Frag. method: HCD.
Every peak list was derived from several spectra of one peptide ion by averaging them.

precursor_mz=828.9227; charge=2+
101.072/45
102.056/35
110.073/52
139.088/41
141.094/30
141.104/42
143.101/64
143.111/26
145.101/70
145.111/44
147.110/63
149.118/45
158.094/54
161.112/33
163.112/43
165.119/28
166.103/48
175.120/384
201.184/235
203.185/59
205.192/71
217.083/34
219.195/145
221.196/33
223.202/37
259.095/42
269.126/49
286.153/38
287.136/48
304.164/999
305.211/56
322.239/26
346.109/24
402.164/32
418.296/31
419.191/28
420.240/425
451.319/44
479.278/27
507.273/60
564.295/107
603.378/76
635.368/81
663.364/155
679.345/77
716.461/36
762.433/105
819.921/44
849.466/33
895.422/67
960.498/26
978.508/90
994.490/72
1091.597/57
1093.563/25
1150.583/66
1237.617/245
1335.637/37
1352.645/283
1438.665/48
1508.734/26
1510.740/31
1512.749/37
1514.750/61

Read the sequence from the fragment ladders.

Precursor (2+) at m/z 828.9227: neutral mass 1655.831 Da.

The y-ion series, read from the C-terminus, with a start of 19.018 (water plus a proton):
y1 175.120: +156.102 = R
y2 304.164: +129.044 = E
y3 419.191: +115.027 = D
y5 679.345: +260.154 = a gap that fits F + L/I (order open)
y7 895.422: +216.077 = a gap that fits C + L/I, or D + T, or E + S (order open)
y8 994.490: +99.068 = V
y9 1093.563: +99.073 = V
y10 1150.583: +57.020 = G
y11 1237.617: +87.034 = S
Delta mass, final y ion to intact peptide (MH+): 419.22 = D with the terminal +304.21

b ladder, starting at 1.007 for a proton, read from the N-terminus:
b1 420.240: +419.233 = D with the terminal +304.21
b2 507.273: +87.033 = S
b3 564.295: +57.022 = G
b4 663.364: +99.069 = V
b5 762.433: +99.069 = V
b6 849.466: +87.033 = S
b7 978.508: +129.042 = E
b8 1091.597: +113.089 = L/I

The complement of y 419.191 lies 147.06 from b 1091.597: F

The peptide matched here is [iTRAQ8plex]-DSGVVSELFDER; its mass is calculated as 1655.831 Da. The masses do not tell L from I, so that choice is not read from the ladders.

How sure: confident, 99%
Annotation: 102.056 immonium E; 158.094 y1-NH3; 175.120 y1; 217.083 internal SE; 286.153 y2-H2O; 287.136 y2-NH3; 304.164 y2; 305.211 cleaved tag; 402.164 y3-NH3; 419.191 y3; 420.240 b1; 479.278 a2; 507.273 b2; 564.295 b3; 635.368 a4; 663.364 b4; 679.345 y5; 762.433 b5; 819.921 precursor-H2O++; 849.466 b6; 895.422 y7; 960.498 b7-H2O; 978.508 b7; 994.490 y8; 1091.597 b8; 1093.563 y9; 1150.583 y10; 1237.617 y11